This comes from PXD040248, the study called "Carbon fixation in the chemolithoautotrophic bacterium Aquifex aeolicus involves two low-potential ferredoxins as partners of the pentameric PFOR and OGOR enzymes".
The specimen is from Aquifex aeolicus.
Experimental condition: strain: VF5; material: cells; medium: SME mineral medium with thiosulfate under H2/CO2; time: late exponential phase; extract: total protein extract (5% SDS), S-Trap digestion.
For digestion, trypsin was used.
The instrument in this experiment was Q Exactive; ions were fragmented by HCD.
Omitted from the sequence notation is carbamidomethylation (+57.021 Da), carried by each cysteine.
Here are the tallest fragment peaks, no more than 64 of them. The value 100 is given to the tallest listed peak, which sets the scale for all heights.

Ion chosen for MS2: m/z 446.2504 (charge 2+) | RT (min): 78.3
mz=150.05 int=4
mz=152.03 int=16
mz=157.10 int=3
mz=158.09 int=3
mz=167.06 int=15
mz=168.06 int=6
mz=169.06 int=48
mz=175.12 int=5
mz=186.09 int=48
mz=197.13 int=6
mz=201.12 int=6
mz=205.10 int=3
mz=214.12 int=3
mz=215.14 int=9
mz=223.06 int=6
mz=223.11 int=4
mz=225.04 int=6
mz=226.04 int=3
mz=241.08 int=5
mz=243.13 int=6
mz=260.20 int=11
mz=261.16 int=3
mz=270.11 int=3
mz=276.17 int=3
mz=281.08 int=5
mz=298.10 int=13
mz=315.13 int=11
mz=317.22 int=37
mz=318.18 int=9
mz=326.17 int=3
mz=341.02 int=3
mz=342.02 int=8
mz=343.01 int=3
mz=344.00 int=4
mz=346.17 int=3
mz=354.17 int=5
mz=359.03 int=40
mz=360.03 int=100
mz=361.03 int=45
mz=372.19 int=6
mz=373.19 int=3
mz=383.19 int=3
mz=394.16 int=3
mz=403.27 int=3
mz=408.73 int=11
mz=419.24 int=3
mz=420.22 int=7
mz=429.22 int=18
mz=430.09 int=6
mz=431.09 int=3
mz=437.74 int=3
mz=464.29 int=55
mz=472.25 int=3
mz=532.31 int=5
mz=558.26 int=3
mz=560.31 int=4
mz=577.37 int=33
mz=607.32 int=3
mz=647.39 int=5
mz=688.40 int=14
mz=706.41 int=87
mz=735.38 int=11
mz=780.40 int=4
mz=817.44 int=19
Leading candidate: GQEIFGIK [0.99]
Elemental formula: C41H66N10O12
Calculated mass: 890.4862 Da
Error: +0.1 ppm
Cleavages seen: 5 of 7
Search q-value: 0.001
Neutral mass: 890.486 Da
Peak identities: 158.09 [a2] | 169.06 [b2-NH3] | 186.09 [b2] | 205.10 [int FG] | 215.14 [int EI-CO] | 243.13 [int EI] | 260.20 [y2] | 261.16 [int IF] | 298.10 [b3-NH3] | 315.13 [b3] | 317.22 [y3] | 318.18 [int IFG] | 408.73 [y7-H2O^2] | 437.74 [parent-NH3^2] | 464.29 [y4] | 558.26 [b5-NH3] | 577.37 [y5] | 688.40 [y6-H2O] | 706.41 [y6] | 817.44 [y7-NH3]